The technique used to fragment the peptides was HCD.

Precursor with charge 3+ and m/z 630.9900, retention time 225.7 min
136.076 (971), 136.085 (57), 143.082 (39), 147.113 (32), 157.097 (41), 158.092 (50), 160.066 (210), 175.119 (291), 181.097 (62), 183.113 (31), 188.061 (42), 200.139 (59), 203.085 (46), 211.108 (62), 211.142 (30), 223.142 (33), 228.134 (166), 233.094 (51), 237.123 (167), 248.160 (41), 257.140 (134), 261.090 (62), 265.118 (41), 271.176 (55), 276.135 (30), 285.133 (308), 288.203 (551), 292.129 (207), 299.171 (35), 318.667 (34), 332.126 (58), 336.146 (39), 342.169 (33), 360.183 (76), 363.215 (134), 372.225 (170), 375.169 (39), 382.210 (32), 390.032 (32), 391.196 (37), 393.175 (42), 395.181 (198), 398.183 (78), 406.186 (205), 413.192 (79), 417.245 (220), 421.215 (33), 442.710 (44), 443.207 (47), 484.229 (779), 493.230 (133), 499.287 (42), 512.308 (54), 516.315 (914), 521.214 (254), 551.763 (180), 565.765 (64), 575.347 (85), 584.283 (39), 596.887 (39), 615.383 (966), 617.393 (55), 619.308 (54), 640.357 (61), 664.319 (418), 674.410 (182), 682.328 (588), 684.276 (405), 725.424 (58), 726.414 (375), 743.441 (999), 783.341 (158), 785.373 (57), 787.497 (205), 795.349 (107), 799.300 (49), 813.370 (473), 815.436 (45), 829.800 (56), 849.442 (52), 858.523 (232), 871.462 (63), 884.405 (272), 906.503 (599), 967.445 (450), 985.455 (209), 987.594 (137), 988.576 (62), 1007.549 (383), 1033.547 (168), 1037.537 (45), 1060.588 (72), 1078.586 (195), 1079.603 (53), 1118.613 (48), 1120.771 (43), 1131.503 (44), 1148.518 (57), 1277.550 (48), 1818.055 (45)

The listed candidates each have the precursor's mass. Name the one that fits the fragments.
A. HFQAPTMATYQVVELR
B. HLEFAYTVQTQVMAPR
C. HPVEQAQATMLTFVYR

Answer: A
Matched ions (b and y): 20 for A, 1 for B and 1 for C.

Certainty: 99%
Ion assignments:
136.076 → Y immonium
158.092 → y_1-NH3
175.119 → y_1
200.139 → internal-QV-CO
203.085 → internal-MA
228.134 → internal-QV
233.094 → internal-TM
237.123 → internal-TY-CO
257.140 → a_2
265.118 → internal-TY
271.176 → y_2-NH3
276.135 → internal-FQ
285.133 → b_2
288.203 → y_2
292.129 → internal-YQ
363.215 → y_6-H2O^2
372.225 → y_6^2
391.196 → internal-YQV
393.175 → internal-TYQ
395.181 → b_3-H2O
398.183 → b_7-H2O^2
413.192 → b_3
417.245 → y_3
442.710 → b_8^2
443.207 → b_8^2 13C
484.229 → b_4
493.230 → b_9^2
499.287 → y_4-NH3
516.315 → y_4
615.383 → y_5
664.319 → b_6-H2O
682.328 → b_6
725.424 → y_6-H2O
726.414 → y_6-NH3
743.441 → y_6
785.373 → a_7
813.370 → b_7
884.405 → b_8
906.503 → y_7
967.445 → b_9-H2O
985.455 → b_9
1007.549 → y_8
1078.586 → y_9
1148.518 → b_10